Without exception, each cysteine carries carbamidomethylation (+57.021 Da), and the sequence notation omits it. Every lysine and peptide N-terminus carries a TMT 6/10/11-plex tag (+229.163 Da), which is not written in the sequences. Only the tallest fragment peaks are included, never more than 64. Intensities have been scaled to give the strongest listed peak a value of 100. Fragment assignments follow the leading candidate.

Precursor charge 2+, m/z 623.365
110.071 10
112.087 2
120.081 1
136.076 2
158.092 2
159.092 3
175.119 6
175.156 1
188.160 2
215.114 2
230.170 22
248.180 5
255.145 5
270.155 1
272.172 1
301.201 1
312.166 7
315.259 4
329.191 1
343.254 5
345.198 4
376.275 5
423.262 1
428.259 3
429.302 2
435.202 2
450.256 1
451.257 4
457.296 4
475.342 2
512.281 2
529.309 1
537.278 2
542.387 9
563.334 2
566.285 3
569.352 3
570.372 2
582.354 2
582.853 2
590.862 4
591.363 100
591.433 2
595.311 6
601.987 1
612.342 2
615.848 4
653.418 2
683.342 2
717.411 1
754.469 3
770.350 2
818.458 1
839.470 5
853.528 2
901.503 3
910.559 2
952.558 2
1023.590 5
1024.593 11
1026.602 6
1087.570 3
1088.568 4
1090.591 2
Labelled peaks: y(1) +R at 175.119; y(2) +P at 272.172; y(3) +G at 329.191; y(4) +V at 428.259; y(5) +T at 529.309; b(1) +L at 343.254; b(2) +N at 457.296; b(3) +I at 570.372; b(4) +M(ox) at 717.411; b(5) +T at 818.458; y(1)-NH3 at 158.092; y(2)-NH3 at 255.145; y(3)-NH3 at 312.166; y(5)-NH3 at 512.281; y(6)-CH4SO at 612.342; y(8)-CH4SO at 839.470; b(4)-CH4SO at 653.418; b(6)-CH4SO at 853.528; a(1) at 315.259; a(2) at 429.302; a(3) at 542.387; p-CH4SO++ at 591.363; R-NH3 immonium at 112.087; whole tag at 230.170
Matches:
#1 LNIM(ox)TVGPR - 0.99
Calculated mass: 1244.7114 Da
Bonds covered: 8 of 8
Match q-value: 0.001
Observed mass: 1244.715 Da
Order taken from the database: none

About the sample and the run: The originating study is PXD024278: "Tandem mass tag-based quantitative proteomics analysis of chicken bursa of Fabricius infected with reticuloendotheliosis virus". The specimen is from Gallus gallus. Recorded for this sample: strain: specific-pathogen-free chicken; material: bursa of Fabricius; fraction: 8. Proteins were subjected to digestion with trypsin. Run on Q Exactive Plus, fragmented with HCD.